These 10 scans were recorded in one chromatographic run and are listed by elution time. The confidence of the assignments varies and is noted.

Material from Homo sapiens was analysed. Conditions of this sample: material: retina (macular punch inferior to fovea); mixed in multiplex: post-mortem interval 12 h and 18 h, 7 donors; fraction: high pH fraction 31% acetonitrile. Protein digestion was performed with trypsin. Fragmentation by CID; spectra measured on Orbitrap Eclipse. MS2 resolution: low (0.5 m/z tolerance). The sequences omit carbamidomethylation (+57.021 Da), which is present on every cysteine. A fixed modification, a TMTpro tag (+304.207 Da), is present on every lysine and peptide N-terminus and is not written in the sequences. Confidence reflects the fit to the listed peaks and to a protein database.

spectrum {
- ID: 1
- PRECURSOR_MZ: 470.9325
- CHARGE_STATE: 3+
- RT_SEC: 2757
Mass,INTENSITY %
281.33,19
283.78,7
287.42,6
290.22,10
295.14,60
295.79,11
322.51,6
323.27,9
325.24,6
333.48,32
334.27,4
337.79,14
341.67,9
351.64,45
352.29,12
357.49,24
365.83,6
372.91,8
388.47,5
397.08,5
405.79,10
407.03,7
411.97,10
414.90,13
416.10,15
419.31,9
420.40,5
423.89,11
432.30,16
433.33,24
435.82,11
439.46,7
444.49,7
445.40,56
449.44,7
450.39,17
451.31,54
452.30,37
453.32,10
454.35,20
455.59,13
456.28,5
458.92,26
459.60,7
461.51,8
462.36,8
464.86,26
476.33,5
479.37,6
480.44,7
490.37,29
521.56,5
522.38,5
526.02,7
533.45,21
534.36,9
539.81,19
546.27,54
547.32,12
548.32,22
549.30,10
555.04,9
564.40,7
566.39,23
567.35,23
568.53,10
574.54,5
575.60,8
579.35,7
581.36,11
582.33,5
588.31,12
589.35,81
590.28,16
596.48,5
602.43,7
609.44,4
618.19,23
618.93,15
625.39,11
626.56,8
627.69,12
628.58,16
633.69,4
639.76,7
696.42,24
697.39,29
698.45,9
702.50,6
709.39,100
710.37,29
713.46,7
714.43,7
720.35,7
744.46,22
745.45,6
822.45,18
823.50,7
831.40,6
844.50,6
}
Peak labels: y4 432.30, y5 +N 546.27, y6 +Y 709.39, y7 +I 822.45, y7²⁺ 411.97, b2 +FH 589.35, b2²⁺ 295.14, b3 +I 702.50, b3²⁺ 351.64, b4²⁺ +Y 433.33, b5²⁺ +N 490.37, b6²⁺ +V 539.81, b8²⁺ +GT 618.93, y5 iso1 547.32, b2 iso1 590.28, y6 iso1 710.37, y7 iso1 823.50
Candidate sequences:
- FHIYNVGTR: 95%

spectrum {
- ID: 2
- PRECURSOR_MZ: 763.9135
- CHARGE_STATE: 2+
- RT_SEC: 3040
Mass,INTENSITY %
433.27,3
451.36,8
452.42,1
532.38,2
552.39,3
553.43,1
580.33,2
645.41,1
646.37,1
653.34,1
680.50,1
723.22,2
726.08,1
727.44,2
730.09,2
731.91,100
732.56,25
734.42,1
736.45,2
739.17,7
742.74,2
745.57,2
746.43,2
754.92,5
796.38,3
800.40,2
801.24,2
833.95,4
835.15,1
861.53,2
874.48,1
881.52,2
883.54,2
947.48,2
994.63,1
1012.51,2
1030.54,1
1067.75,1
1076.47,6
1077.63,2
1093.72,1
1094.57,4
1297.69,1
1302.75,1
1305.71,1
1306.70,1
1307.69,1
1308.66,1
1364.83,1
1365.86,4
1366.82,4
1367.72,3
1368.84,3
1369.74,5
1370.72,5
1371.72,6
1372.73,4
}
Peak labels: no assignments
Candidate sequences: not identified

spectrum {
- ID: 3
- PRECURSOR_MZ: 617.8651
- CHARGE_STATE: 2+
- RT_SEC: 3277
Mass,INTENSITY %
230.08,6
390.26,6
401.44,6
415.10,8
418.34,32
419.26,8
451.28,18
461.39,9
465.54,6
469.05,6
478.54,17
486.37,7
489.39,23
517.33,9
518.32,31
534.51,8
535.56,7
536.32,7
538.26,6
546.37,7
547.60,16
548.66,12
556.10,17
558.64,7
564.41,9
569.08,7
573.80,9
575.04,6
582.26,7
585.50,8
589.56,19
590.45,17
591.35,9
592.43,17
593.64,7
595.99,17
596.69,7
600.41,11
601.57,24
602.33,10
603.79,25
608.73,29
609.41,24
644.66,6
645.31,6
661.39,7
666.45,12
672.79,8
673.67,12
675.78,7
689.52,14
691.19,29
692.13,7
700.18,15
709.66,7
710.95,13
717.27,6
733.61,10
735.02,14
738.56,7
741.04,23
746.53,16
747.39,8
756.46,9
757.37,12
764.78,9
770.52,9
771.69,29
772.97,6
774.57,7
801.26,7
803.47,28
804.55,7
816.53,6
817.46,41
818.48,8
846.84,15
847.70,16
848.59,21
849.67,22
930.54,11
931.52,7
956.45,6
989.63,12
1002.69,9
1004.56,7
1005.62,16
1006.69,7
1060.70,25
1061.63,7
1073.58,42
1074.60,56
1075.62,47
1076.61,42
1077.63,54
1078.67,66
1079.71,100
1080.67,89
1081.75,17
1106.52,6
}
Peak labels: y4 546.37, y5 +V 645.31, y6 +T 746.53, y7 +A 817.46, b1 +L 418.34, b2 +A 489.39, b3 +T 590.45, b4 +V 689.52, b5 +N 803.47, b6 +W 989.63, b7 +A 1060.70, a1 390.26, a2 461.39, b1 iso1 419.26, y6 iso1 747.39, b5 iso1 804.55, y7 iso1 818.48, b7 iso1 1061.63
Candidate sequences:
- LATVNWAR: 90%

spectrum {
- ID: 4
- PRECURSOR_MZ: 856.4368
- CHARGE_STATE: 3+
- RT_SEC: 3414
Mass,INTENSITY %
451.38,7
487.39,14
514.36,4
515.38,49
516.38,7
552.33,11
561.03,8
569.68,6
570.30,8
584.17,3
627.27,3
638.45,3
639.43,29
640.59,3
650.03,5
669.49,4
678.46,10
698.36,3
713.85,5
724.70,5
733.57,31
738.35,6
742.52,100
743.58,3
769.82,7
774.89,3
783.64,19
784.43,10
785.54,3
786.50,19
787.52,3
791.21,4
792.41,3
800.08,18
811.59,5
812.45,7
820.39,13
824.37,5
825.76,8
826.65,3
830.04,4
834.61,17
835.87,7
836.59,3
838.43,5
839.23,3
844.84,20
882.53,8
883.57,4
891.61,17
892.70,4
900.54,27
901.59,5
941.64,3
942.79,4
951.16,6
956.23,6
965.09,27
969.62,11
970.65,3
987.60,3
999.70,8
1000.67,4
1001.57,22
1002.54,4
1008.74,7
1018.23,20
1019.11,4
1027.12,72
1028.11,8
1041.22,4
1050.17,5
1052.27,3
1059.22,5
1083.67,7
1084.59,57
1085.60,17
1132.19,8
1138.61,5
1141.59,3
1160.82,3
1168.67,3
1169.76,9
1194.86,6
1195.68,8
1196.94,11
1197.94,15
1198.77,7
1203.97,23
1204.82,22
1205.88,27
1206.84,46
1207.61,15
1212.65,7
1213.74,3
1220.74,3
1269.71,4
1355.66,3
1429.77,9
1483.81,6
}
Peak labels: no assignments
Candidate sequences: no peptide assigned

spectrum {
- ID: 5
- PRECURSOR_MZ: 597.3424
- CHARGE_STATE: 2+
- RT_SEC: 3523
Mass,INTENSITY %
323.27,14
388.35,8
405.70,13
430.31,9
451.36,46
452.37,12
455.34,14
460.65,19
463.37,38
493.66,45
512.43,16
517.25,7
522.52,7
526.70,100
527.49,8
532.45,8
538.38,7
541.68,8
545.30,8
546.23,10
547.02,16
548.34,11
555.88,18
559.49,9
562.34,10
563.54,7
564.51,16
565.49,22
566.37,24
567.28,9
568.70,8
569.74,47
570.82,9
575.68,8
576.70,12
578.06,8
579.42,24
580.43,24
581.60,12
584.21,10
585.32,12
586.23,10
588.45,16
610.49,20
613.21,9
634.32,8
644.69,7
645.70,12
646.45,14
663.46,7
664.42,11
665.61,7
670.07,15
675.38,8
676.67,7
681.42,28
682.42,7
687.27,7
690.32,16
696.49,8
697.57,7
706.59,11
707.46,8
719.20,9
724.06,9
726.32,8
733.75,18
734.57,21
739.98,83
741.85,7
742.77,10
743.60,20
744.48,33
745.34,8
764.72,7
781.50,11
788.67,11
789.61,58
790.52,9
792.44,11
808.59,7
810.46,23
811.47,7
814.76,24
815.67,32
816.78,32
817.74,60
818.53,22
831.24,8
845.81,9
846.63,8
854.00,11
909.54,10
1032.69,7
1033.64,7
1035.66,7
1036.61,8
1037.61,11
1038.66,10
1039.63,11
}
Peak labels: no assignments
Candidate sequences: no confident match

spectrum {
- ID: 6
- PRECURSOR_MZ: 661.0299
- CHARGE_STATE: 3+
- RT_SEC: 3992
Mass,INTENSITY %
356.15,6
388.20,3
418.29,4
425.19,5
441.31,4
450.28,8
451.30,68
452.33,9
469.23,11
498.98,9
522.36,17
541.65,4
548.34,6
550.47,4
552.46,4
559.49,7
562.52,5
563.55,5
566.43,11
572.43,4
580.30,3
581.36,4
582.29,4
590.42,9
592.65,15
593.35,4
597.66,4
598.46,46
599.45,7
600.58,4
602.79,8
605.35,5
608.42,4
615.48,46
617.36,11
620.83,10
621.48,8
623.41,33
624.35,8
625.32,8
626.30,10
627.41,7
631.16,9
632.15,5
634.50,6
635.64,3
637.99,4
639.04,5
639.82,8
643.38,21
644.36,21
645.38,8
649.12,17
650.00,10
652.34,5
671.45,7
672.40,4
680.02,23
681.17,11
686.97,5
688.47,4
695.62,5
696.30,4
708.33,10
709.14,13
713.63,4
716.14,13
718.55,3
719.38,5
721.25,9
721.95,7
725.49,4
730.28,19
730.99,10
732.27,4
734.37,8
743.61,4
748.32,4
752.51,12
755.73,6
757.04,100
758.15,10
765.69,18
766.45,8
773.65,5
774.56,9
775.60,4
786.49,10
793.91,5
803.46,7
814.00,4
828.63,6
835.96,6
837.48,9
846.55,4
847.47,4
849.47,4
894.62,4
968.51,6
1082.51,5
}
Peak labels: y1 +K 451.30, y2 +D 566.43, y3 +G 623.41, y4 +Y 786.49, b4 718.55, b5 +M 849.47, b6²⁺ +F 498.98, b8²⁺ +QA 598.46, b10²⁺ +YG 708.33, b11-H2O²⁺ 757.04, b9²⁺ or y9-H2O²⁺ 680.02, y1 iso1 452.33, y3 iso1 624.35
Candidate sequences:
- TAQIMFQAYGDK: 85%

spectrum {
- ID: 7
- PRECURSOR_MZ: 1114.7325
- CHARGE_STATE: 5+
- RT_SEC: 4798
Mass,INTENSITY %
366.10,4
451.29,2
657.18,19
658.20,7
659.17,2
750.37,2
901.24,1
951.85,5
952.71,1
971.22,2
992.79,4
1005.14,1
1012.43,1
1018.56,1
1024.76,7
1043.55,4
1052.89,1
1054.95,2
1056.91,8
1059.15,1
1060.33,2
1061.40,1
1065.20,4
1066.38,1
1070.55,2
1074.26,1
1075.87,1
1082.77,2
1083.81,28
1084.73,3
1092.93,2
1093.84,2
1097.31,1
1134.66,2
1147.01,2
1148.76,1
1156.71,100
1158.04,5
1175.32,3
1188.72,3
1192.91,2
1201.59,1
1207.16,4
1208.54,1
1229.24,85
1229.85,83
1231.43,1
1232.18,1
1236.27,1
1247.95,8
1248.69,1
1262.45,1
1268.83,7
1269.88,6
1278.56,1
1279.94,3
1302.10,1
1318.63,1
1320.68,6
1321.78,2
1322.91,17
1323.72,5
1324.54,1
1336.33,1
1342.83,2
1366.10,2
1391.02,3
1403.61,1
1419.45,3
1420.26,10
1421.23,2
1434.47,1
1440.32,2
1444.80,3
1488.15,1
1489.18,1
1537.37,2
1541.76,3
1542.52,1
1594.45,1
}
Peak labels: no assignments
Candidate sequences: none found

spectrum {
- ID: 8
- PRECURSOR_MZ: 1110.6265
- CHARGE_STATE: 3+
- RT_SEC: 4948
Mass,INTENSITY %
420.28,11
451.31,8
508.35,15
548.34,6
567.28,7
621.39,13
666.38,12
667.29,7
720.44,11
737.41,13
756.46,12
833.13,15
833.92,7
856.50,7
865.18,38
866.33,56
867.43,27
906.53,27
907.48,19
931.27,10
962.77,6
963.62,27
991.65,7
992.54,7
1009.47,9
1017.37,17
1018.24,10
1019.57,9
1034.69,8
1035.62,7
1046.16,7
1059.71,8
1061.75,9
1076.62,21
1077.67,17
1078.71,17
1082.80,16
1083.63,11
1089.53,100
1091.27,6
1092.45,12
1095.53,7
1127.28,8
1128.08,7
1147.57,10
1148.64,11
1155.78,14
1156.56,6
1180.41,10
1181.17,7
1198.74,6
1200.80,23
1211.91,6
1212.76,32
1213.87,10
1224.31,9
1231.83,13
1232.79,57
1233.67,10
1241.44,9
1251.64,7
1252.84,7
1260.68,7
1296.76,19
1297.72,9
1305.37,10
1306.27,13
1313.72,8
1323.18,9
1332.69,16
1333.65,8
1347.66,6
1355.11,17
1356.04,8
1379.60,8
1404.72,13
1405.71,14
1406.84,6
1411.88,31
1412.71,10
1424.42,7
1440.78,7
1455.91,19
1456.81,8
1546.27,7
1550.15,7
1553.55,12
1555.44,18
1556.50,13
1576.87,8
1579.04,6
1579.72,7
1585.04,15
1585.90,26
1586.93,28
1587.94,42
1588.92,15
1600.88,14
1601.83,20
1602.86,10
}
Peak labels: no assignments
Candidate sequences: unidentified

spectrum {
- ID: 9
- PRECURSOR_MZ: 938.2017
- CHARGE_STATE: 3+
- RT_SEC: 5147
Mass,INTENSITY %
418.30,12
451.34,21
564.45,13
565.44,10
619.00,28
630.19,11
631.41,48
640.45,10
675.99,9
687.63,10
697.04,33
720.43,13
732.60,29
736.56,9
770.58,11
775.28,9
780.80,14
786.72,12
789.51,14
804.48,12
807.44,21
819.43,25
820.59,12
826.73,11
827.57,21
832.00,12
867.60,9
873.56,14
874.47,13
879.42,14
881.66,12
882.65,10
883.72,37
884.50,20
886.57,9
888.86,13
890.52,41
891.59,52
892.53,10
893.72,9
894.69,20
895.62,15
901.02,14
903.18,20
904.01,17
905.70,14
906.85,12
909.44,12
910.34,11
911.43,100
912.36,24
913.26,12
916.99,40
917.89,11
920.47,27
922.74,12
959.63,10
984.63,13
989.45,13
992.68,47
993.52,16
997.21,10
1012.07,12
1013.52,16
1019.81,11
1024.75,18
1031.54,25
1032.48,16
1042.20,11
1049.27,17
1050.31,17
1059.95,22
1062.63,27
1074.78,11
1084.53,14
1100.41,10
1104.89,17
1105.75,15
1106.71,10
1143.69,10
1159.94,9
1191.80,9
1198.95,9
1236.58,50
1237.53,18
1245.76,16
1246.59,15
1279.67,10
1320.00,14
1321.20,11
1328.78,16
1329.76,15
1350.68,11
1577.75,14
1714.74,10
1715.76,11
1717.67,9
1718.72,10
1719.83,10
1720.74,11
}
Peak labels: no assignments
Candidate sequences: unknown

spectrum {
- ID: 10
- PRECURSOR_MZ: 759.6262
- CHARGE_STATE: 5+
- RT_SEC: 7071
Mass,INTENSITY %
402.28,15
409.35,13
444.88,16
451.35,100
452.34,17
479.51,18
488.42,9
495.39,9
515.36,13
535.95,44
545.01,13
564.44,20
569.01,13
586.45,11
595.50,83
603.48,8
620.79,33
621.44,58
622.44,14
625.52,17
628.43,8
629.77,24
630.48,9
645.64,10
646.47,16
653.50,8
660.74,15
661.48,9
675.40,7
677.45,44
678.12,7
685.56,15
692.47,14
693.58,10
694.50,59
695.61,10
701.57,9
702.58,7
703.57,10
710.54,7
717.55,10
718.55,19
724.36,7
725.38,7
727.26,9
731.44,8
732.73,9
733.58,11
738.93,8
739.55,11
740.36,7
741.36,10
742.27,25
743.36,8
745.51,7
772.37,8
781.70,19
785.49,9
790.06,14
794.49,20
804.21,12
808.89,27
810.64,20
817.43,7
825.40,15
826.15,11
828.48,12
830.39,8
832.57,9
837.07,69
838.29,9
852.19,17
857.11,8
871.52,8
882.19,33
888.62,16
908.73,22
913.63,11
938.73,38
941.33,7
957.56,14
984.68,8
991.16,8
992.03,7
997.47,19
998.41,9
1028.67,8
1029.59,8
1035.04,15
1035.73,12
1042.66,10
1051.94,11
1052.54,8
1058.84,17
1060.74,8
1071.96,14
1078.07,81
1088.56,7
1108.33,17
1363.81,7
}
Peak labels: y1 +K 451.35, y2 +L 564.44, y3 +G 621.44, y4 +A 692.47, y9²⁺ 653.50, y10²⁺ +Q 717.55, b4 718.55, b5 +V 817.43, b6 +A 888.62, b9²⁺ +SLT 595.50, y3-H2O 603.48, y4-NH3 675.40, b6-NH3 871.52, b7-H2O 957.56, b15-H2O²⁺ 908.73, b19-H2O²⁺ 1108.33, y1 iso1 452.34, y3 iso1 622.44
Candidate sequences:
- LTAQVASLTSELTTLNATIQQQDQELAGLK: 90%